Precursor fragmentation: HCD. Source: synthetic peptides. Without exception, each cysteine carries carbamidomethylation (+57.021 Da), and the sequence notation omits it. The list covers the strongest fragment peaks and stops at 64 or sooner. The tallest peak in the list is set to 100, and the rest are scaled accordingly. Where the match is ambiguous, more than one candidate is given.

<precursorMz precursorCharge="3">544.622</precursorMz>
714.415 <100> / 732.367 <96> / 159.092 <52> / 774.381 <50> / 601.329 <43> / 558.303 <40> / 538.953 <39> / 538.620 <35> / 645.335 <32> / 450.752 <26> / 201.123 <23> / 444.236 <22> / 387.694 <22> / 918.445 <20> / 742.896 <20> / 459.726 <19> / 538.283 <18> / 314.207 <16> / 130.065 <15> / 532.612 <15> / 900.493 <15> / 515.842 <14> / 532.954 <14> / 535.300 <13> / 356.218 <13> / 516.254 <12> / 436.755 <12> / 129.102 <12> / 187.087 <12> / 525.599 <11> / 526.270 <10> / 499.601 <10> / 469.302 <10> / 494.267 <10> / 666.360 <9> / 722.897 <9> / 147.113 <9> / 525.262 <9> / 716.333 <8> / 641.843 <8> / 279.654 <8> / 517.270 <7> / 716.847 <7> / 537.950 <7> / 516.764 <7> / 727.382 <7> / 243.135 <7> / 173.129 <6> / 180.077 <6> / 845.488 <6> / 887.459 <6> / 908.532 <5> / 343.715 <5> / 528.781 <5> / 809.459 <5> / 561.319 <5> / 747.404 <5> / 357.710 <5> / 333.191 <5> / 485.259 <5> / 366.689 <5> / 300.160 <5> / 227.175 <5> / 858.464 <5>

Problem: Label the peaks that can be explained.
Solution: y1 +K (147.11), y2 +W (333.19), y4 +PQ (558.30), y4++ (279.65), y5 +S (645.34), y6 +S (732.37), y6++ (366.69), y7 +W (918.45), y7++ (459.73), b5 (601.33), b6 +L (714.42), b6++ (357.71), b7 +W (900.49), b7++ (450.75), b8++ +S (494.27), y1-H2O (129.10), b8-H2O++ (485.26), b9-H2O++ (528.78), precursor-H2O+++ (538.62), precursor-NH3+++ (538.95), internal-EL (243.14), immonium W (159.09)

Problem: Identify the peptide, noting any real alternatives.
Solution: TRITELWSSPQWK (99%)

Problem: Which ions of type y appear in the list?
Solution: y1, y2, y4, y5, y6 and y7.

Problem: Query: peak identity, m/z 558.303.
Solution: At m/z 558.303: y4, corresponding to the last 4 residues (PQWK), charge 1+.

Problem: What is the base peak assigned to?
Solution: The ion at m/z 714.415 is b6, corresponding to the first 6 residues (TRITEL), charge 1+.

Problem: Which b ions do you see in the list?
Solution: b5, b6, b7 and b8.